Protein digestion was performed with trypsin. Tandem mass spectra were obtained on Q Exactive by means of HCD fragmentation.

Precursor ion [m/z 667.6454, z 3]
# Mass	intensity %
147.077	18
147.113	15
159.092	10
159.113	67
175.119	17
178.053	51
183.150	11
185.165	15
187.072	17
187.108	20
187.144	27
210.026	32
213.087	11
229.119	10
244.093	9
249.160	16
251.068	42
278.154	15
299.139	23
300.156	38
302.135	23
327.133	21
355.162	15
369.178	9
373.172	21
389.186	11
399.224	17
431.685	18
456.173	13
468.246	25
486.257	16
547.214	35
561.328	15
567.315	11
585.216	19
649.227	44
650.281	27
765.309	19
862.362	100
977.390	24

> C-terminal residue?
Residue: lysine (K).

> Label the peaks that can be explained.
147.113 y1 +K, 278.154 y2 +M, 650.281 y5 +NEE, 765.309 y6 +D, 862.362 y7 +P, 431.685 y7++, 977.390 y8 +D, 187.108 b2 +SV, 302.135 b3 +D, 373.172 b4 +A, 486.257 b5 +L, 389.186 y3-H2O, 355.162 b4-H2O, 468.246 b5-H2O, 567.315 b6-H2O, 159.113 a2, 187.072 DA internal, 213.087 DP internal, 229.119 ID internal, 244.093 NE internal, 299.139 YY-CO internal, 300.156 DAL internal, 327.133 YY internal, 399.224 VDAL internal, 456.173 PDNE internal, 585.216 PDNEE internal

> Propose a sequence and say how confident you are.
SVDALVYYIDPDNEEMK
Probability correct: 0.99

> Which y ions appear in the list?
y1, y2, y5, y6, y7 and y8.